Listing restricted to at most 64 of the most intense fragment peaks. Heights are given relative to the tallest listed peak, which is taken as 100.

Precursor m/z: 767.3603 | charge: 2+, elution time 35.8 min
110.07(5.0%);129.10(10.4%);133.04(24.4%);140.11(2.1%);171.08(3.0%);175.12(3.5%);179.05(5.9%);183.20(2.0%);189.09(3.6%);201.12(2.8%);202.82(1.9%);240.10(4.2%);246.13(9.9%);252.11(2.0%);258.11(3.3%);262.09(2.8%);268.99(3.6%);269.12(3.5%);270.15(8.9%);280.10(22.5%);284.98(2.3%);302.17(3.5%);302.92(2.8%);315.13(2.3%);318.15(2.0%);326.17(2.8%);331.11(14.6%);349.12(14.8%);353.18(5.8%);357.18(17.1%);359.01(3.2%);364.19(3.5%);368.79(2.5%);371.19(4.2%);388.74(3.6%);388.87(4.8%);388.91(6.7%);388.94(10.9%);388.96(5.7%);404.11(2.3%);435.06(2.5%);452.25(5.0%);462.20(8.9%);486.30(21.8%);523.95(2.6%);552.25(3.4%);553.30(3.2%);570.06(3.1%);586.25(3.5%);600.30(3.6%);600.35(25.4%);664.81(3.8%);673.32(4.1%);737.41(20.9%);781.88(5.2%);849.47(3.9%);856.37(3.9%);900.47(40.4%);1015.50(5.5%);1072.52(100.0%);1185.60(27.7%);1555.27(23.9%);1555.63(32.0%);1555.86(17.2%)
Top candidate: STC(cam)IGDYHNPITR
Confidence in the match: 0.99
Mass error: +1.2 ppm
Explained intensity: 54%
Bond coverage: 9 of 12
From protein: CoA-transferase subunit beta (gctB, A0A0B7GUQ3)
Stretches of unproven order: S1-T2, P10-T12
Explained peaks:
1072.52 → y(9)
900.47 → y(7)
1185.60 → y(10)
600.35 → y(5)
133.04 → imm(C(cam))
486.30 → y(4)
737.41 → y(6)
349.12 → b(3)
331.11 → b(3)-18
462.20 → b(4)
1015.50 → y(8)
110.07 → imm(H)
673.32 → y(11)^2
664.81 → y(11)-17^2
189.09 → b(2)
175.12 → y(1)
171.08 → b(2)-18
262.09 → internal TC(cam)
252.11 → internal HN

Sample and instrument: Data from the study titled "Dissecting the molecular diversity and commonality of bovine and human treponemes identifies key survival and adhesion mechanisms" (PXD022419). The sample: organism: Treponema phagedenis; material: cell pellet. Proteolysis: trypsin. Spectra were acquired on Q Exactive.